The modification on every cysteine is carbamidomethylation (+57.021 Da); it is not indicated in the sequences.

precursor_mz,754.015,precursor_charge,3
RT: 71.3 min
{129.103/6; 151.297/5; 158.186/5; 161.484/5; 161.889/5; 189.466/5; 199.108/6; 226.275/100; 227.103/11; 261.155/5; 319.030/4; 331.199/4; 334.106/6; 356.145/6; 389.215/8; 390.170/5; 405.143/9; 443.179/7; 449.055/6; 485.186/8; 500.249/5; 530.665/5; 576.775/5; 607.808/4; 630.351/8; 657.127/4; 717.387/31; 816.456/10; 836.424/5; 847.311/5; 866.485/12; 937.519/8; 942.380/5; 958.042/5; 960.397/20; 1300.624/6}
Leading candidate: AGEM[+15.9949]PETDLPEEEVSLQQNK
Posterior probability: 90%
Monoisotopic mass: 2259.0213 Da; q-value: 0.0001; Neutral mass: 2259.023 Da; Order not fixed by the main ion series: A1-M4, P5-D8, P10-E13, L16-Q17, N19-K20
Fragment matches: y(1)-H2O (129.103), y(2) (261.155), internal GEM[+15.9949] (334.106), internal PEE (356.145), y(3) (389.215), b(4) (405.143), internal PETD (443.179), internal PEEE (485.186), y(4)-NH3 (500.249), y(5) (630.351), y(6) (717.387), y(7) (816.456), b(8) (847.311), b(9)-H2O (942.380), b(9) (960.397), y(11) (1300.624)

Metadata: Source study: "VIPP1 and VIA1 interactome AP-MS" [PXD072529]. Species in the dataset: Synechocystis sp. PCC 6803 and Chlamydomonas reinhardtii. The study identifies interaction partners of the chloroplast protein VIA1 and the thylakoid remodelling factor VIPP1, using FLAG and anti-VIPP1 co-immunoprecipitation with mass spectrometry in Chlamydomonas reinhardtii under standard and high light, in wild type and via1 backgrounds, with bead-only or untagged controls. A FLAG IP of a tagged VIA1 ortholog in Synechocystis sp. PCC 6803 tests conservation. Experimental condition: extract: co-immunoprecipitation eluate, in-gel trypsin digest. The protease here was trypsin. Fragmentation technique: HCD.